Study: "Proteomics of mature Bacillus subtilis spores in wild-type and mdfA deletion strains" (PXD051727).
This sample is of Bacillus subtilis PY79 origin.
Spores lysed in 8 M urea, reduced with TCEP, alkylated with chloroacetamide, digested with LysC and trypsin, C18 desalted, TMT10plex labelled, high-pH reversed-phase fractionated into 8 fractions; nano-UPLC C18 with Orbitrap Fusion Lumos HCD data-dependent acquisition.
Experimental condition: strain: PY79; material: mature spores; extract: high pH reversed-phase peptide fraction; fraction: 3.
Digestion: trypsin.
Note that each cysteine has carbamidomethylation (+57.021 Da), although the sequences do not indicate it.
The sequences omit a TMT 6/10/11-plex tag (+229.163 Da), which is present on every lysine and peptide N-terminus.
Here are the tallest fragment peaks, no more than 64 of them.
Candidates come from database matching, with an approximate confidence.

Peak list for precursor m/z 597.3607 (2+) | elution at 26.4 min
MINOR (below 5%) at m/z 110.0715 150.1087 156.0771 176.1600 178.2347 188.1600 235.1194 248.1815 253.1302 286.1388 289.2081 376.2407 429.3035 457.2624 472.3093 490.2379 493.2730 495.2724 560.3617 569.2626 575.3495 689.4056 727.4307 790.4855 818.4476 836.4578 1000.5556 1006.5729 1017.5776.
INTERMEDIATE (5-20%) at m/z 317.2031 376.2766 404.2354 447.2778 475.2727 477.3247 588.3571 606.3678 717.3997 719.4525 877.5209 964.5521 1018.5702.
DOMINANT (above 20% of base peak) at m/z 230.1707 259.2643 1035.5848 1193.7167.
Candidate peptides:
  SSAIETK (very high)
PTMs: only the fixed ones; Precursor error: -0.0 ppm; Matched intensity: 52%; Bond coverage: 6 of 6; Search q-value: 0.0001; Protein's organism: Bacillus subtilis; Observed mass: 1192.707 Da
Annotated peaks:
230.17	cleaved tag
289.21	a1
317.20	b1
376.24	a2
376.28	y1
404.24	b2
447.28	a3
457.26	b3-H2O
475.27	b3
477.32	y2
560.36	a4
588.36	b4
606.37	y3
689.41	a5
717.40	b5
719.45	y4
790.49	y5
818.45	b6
877.52	y6
1193.72	p